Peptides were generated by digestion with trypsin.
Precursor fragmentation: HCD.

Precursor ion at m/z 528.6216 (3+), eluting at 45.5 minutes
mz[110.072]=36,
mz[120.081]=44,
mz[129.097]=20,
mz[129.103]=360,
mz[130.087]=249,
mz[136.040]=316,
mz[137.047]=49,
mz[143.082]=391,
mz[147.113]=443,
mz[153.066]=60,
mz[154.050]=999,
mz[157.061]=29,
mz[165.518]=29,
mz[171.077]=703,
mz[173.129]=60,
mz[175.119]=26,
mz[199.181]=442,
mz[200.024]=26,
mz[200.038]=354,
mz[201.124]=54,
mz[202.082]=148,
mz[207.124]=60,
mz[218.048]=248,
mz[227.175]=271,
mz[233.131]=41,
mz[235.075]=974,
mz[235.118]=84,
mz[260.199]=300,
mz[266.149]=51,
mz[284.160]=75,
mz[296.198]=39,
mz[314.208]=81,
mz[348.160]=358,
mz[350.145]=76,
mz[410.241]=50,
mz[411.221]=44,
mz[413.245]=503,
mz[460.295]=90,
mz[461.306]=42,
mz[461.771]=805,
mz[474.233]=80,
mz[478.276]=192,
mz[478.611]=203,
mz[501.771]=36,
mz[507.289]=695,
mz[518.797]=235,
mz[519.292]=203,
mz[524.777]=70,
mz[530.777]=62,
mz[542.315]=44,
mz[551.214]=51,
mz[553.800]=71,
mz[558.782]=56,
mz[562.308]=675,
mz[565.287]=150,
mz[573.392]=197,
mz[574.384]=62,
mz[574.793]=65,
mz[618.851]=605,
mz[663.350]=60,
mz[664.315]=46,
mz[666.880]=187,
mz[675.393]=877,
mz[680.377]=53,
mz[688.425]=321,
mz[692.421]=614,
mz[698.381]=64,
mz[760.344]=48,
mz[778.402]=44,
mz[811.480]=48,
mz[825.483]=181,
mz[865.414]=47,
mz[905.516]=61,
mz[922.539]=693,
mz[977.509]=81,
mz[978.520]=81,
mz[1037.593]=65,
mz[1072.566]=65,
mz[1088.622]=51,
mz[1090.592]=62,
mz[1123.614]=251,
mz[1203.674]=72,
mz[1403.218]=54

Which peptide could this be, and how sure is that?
{"SM[+15.9949]LLSNPHDLSLLK": 0.99}

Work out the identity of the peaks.
147.113 is y1 | 260.199 is y2 | 573.392 is y5 | 688.425 is y6 | 825.483 is y7 | 413.245 is y7++ | 922.539 is y8 | 461.771 is y8++ | 518.797 is y9++ | 1123.614 is y10 | 562.308 is y10++ | 618.851 is y11++ | 675.393 is y12++ | 235.075 is b2 | 348.160 is b3 | 129.103 is y1-H2O | 130.087 is y1-NH3 | 905.516 is y8-NH3 | 553.800 is y10-NH3++ | 666.880 is y12-NH3++ | 171.077 is b2-CH4SO | 284.160 is b3-CH4SO | 507.289 is parent-CH4SO+++ | 173.129 is int. LS-CO | 199.181 is int. LL-CO | 201.124 is int. LS | 202.082 is int. SN | 207.124 is int. PH-CO | 227.175 is int. LL | 235.118 is int. PH | 296.198 is int. LLS-H2O | 314.208 is int. LLS | 350.145 is int. PHD | 663.350 is int. PHDLSL | 110.072 is imm H

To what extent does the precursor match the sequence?
With a calculated m/z of 528.6202, the error comes to +2.6 ppm.

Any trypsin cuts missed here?
It has none.